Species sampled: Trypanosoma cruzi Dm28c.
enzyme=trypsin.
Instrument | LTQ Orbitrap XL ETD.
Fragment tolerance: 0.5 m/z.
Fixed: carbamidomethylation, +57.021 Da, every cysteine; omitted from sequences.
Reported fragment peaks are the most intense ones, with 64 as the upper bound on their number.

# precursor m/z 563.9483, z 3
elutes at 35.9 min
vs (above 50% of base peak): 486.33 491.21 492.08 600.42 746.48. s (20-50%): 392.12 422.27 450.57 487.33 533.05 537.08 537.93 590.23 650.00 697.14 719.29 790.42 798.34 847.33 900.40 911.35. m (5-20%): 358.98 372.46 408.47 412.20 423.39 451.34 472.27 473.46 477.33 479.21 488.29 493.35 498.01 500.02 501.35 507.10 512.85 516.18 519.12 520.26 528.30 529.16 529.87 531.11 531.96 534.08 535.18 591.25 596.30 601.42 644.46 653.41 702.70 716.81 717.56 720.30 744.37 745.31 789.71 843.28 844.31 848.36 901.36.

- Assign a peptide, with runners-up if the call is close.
    CPHHVLVGAEVVCGR (very high, 99%)

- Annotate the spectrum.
  392.12: y3
422.27: b7(2+)
486.33: b9(2+)
491.21: y4
590.23: y5
591.25: y5 M+1
600.42: b11(2+)
650.00: b12(2+)
716.81: y13(2+)
719.29: y6
720.30: y6 M+1
744.37: b6
745.31: b6 M+1
790.42: y7
847.33: y8
848.36: y8 M+1
900.40: b8
901.36: b8 M+1